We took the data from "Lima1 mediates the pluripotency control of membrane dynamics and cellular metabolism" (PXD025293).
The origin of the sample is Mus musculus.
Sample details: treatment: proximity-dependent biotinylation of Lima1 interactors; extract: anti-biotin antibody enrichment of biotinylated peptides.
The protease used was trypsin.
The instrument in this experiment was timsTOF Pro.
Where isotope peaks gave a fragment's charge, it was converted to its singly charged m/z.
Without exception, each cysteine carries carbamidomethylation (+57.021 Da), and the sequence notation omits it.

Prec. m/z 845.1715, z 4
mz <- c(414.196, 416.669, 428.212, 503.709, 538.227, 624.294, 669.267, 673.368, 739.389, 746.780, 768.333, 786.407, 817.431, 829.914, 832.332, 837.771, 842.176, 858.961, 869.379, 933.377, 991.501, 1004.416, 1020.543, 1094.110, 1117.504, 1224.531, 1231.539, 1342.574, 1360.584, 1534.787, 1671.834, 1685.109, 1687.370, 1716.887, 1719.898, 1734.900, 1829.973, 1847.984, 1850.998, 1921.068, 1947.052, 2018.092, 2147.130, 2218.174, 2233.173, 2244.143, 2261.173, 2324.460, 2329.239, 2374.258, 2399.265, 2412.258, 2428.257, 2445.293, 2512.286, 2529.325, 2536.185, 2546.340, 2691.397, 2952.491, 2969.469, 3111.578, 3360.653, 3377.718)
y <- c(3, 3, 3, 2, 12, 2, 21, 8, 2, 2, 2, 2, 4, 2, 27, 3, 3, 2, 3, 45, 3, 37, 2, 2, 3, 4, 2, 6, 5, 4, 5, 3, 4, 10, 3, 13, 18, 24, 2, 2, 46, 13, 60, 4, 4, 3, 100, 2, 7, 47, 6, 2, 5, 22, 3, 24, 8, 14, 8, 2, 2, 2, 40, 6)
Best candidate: HDLINQLQHNHALVTLVAENLATYMESM[+15.9949]R
Confidence in the match: probable
Molecular formula: C145H233N43O46S2; Bond coverage: 14 of 28; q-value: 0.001; Taxon: Mus musculus; Precursor neutral mass: 3376.657 Da; Order taken from the database: H1-L13, S27-R29
Marked peaks:
* 2261.173 = b20
* 2147.130 = b19
* 2374.258 = b21
* 1947.052 = b17
* 933.377 = y7
* 1004.416 = y8
* 832.332 = y6
* 1847.984 = b16
* 2529.325 = b23-NH3
* 2445.293 = b22
* 669.267 = y5
* 1829.973 = b16-H2O
* 2546.340 = b23
* 2018.092 = b18
* 1734.900 = b15
* 538.227 = y4
* 1716.887 = b15-H2O
* 2691.397 = b24-H2O
* 673.368 = b18³⁺
* 1342.574 = y11-H2O
* 1360.584 = y11
* 2428.257 = b22-NH3
* 817.431 = b14²⁺
* 1534.787 = b13
* 2233.173 = a20
* 869.379 = y7-CH4SO
* 2244.143 = b20-NH3
* 1117.504 = y9
* 428.212 = internal-AENL
* 414.196 = internal-VAEN
* 416.669 = y6²⁺
* 1231.539 = y10
* 2969.469 = b26
* 768.333 = y6-CH4SO